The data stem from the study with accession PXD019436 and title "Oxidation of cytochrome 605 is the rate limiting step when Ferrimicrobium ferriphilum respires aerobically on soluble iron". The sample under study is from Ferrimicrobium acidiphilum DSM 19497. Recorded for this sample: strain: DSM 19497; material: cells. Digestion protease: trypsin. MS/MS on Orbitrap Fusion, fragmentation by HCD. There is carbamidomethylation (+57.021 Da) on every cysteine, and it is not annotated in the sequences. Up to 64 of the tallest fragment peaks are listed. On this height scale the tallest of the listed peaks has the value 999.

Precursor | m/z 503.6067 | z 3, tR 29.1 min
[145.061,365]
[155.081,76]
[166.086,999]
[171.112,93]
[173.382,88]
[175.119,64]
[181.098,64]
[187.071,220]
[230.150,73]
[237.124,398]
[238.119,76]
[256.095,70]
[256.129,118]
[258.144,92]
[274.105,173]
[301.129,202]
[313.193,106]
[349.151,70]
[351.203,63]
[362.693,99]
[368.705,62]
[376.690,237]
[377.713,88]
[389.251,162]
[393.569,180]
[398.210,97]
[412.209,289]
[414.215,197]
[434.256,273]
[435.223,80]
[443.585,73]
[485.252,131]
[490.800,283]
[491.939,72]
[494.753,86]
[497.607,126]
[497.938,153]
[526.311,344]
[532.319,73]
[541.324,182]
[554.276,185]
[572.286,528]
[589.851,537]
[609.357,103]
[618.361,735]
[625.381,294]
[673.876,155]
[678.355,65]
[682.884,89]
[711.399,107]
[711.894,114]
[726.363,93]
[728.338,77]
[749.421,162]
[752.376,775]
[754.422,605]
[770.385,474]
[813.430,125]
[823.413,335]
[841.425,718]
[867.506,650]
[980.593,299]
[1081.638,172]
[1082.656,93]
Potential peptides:
1. SGEGPTLLEVHTLR: 0.99
Modifications: none
Explained intensity: 48%
Backbone bonds with an ion: 12 of 13
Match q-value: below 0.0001
Protein's organism: Ferrimicrobium acidiphilum
Matched peaks:
[145.061,365] <b2>
[155.081,76] <int(GP)>
[166.086,999] <unassigned>
[171.112,93] <unassigned>
[173.382,88] <unassigned>
[175.119,64] <y1>
[181.098,64] <unassigned>
[187.071,220] <int(GE)>
[230.150,73] <unassigned>
[237.124,398] <unassigned>
[238.119,76] <int(GPT-H2O)>
[256.095,70] <b3-H2O>
[256.129,118] <int(GPT)>
[258.144,92] <unassigned>
[274.105,173] <b3>
[301.129,202] <unassigned>
[313.193,106] <y5^2>
[349.151,70] <unassigned>
[351.203,63] <unassigned>
[362.693,99] <unassigned>
[368.705,62] <y6-H2O^2>
[376.690,237] <unassigned>
[377.713,88] <y6^2>
[389.251,162] <y3>
[393.569,180] <unassigned>
[398.210,97] <unassigned>
[412.209,289] <unassigned>
[414.215,197] <unassigned>
[434.256,273] <y7^2>
[435.223,80] <unassigned>
[443.585,73] <unassigned>
[485.252,131] <unassigned>
[490.800,283] <y8^2>
[491.939,72] <unassigned>
[494.753,86] <unassigned>
[497.607,126] <precursor-H2O^3>
[497.938,153] <precursor-NH3^3>
[526.311,344] <y4>
[532.319,73] <y9-H2O^2>
[541.324,182] <y9^2>
[554.276,185] <unassigned>
[572.286,528] <unassigned>
[589.851,537] <y10^2>
[609.357,103] <y11-H2O^2>
[618.361,735] <y11^2>
[625.381,294] <y5>
[673.876,155] <y12-H2O^2>
[678.355,65] <unassigned>
[682.884,89] <y12^2>
[711.399,107] <y13^2>
[711.894,114] <unassigned>
[726.363,93] <unassigned>
[728.338,77] <unassigned>
[749.421,162] <unassigned>
[752.376,775] <unassigned>
[754.422,605] <y6>
[770.385,474] <unassigned>
[813.430,125] <unassigned>
[823.413,335] <unassigned>
[841.425,718] <unassigned>
[867.506,650] <y7>
[980.593,299] <y8>
[1081.638,172] <y9>
[1082.656,93] <unassigned>